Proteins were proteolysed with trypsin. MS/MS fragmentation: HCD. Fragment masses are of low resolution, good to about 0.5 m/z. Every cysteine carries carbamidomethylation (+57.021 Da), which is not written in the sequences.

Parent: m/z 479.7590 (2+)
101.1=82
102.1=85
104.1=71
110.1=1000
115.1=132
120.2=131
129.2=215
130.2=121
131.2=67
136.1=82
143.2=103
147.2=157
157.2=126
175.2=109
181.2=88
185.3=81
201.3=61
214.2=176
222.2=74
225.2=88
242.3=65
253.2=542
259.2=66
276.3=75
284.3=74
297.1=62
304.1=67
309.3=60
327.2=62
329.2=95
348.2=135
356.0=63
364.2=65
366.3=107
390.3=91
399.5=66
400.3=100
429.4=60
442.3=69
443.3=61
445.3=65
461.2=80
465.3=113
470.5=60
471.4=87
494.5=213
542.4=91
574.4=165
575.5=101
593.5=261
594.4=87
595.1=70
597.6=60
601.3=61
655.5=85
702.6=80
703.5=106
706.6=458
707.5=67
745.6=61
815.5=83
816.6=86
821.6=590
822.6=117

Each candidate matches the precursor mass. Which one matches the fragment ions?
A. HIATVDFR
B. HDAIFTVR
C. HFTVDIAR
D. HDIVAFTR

HDIVAFTR, option D. Matched b and y ion counts: 2 for A, 4 for B, 2 for C and 10 for D.

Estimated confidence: very high
Fragment ions: y1 = 175.2; y2 = 276.3; y4 = 494.5; y5 = 593.5; y6 = 706.6; y7 = 821.6; b2 = 253.2; b3 = 366.3; b4 = 465.3; y1-H2O = 157.2; y2-NH3 = 259.2; b3-H2O = 348.2; a2 = 225.2; F immonium = 120.2; y5 13C = 594.4; y6 13C = 707.5; y7 13C = 822.6